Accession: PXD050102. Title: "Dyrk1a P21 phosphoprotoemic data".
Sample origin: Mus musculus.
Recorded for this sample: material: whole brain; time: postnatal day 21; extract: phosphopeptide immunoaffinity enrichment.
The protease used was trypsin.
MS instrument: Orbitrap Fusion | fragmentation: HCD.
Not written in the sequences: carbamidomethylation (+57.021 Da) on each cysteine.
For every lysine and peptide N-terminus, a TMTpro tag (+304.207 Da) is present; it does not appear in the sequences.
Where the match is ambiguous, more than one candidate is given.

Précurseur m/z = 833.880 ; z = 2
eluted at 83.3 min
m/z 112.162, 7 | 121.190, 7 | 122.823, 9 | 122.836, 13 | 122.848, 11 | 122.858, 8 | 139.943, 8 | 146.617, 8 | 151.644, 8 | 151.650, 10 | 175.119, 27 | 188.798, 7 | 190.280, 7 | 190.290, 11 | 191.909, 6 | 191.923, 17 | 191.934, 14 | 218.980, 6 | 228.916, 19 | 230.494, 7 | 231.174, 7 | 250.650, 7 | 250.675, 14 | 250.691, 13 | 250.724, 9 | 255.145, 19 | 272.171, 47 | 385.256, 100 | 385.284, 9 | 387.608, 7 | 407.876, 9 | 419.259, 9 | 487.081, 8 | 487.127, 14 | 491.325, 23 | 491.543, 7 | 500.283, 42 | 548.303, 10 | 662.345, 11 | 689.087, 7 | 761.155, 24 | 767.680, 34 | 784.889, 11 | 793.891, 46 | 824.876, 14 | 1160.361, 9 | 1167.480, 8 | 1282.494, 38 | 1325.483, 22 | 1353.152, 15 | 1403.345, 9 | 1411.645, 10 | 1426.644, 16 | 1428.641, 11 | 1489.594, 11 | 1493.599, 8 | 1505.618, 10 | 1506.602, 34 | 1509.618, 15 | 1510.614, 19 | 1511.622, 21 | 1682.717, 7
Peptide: NENY[Phospho]FDDIPR
Probability correct: 99%
Monoisotopic mass: 1665.7361 Da; Backbone bonds with an ion: 7 of 9; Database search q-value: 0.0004; Protein: Ankyrin repeat and sterile alpha motif domain-containing protein 1B (Anks1b, Q8BIZ1); Neutral mass: 1665.745 Da; Order taken from the database: Y4-D6
Annotation:
385.256: y3
272.171: y2
500.283: y4
1282.494: b7
175.119: y1
255.145: y2-NH3
824.876: precursor-H2O^2+
784.889: precursor-H3PO4^2+
662.345: b3
548.303: b2
419.259: b1
1167.480: b6